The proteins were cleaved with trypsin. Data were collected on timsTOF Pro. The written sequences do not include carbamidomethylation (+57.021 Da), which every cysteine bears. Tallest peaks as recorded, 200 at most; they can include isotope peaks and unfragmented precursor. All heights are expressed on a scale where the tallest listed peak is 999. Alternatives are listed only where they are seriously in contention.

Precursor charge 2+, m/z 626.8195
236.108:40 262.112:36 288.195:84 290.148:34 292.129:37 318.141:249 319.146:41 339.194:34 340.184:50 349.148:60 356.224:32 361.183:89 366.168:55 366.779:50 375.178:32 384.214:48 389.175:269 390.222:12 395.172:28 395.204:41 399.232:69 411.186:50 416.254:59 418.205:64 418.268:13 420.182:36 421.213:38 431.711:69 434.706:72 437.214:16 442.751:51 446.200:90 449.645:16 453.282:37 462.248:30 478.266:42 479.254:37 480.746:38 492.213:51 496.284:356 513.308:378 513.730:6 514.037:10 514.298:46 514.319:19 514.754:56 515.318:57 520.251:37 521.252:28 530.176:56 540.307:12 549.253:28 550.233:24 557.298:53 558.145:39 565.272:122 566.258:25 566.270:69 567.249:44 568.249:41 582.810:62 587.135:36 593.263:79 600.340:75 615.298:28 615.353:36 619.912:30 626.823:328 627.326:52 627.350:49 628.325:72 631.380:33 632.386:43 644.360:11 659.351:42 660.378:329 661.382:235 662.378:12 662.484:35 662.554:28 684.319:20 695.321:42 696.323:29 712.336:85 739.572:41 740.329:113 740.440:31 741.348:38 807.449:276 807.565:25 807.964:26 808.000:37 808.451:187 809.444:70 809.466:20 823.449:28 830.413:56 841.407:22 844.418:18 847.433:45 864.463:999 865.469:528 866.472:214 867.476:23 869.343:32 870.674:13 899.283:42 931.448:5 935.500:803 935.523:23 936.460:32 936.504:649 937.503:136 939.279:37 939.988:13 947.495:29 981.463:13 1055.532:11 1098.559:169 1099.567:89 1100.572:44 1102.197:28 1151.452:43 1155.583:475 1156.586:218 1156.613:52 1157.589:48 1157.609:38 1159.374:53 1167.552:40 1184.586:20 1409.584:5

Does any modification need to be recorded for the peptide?
No.

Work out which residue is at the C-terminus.
Arginine [R].

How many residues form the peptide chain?
It contains 11 residues.

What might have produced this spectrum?
1. PGYAGFFPQLR - 99%

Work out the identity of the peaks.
{"288.195": "y2", "416.254": "y3", "513.308": "y4", "660.378": "y5", "807.449": "y6", "864.463": "y7", "935.500": "y8", "1098.559": "y9", "1155.583": "y10", "318.141": "b3", "389.175": "b4", "446.200": "b5", "593.263": "b6", "740.329": "b7", "399.232": "y3-NH3", "496.284": "y4-NH3", "847.433": "y7-NH3", "290.148": "a3", "361.183": "a4", "418.205": "a5", "565.272": "a6", "712.336": "a7", "626.823": "precursor(2+)", "349.148": "int. GYAG", "520.251": "int. FFPQ", "319.146": "b3 M+1", "566.270": "a6 M+1", "627.326": "precursor(2+) M+1", "661.382": "y5 M+1", "865.469": "y7 M+1", "866.472": "y7 M+2", "867.476": "y7 M+3", "936.504": "y8 M+1", "937.503": "y8 M+2", "1099.567": "y9 M+1", "1100.572": "y9 M+2", "1156.586": "y10 M+1", "1157.589": "y10 M+2"}

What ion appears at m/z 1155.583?
The ion observed at m/z 1155.583 is y10. It represents the last 10 residues (GYAGFFPQLR), charge 1+.